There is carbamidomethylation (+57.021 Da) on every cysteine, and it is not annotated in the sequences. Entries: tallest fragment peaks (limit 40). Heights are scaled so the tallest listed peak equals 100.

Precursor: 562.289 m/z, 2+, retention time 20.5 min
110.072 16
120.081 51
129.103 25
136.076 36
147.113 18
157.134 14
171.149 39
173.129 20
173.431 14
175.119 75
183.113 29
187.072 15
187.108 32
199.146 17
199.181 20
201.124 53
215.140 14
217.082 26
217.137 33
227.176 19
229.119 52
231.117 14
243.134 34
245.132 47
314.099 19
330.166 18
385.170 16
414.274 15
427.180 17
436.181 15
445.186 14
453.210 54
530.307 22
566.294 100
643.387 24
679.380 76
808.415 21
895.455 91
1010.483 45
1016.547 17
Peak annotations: y1 +R = 175.119, y3 +YD = 453.210, y4 +I = 566.294, y5 +I = 679.380, y6 +E = 808.415, y7 +S = 895.455, y8 +D = 1010.483, b2 +LD = 229.119, y3-NH3 = 436.181, b4-H2O = 427.180, a2 = 201.124, int II-CO = 199.181, int EI-CO = 215.140, int SE = 217.082, int II = 227.176, int EI = 243.134, int SEI = 330.166, imm. Y = 136.076
Leading candidate: LDSEIIYDR
Posterior probability: 99%
Mods: none
Share of listed intensity explained: 60%
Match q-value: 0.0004
Neutral mass: 1122.563 Da
Order not fixed by the main ion series: Y7-D8

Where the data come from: Source organism: Arabidopsis thaliana. RNA polymerase V was affinity purified from an Arabidopsis thaliana T87 cell line stably expressing FLAG-tagged NRPE1 and analysed by LC-MS/MS to confirm its subunit composition, supporting a cryo-EM structure of the Pol V elongation complex bound to KTF1. A single run was acquired. The sample: strain: T87 cell line; material: cultured cells; genotype: stably expressing 3xFLAG-10xHis-NRPE1 and GFP; extract: anti-FLAG affinity purified Pol V complex; medium: JPL3 medium. The proteins were cleaved with trypsin. MS/MS on Q Exactive, fragmentation by HCD.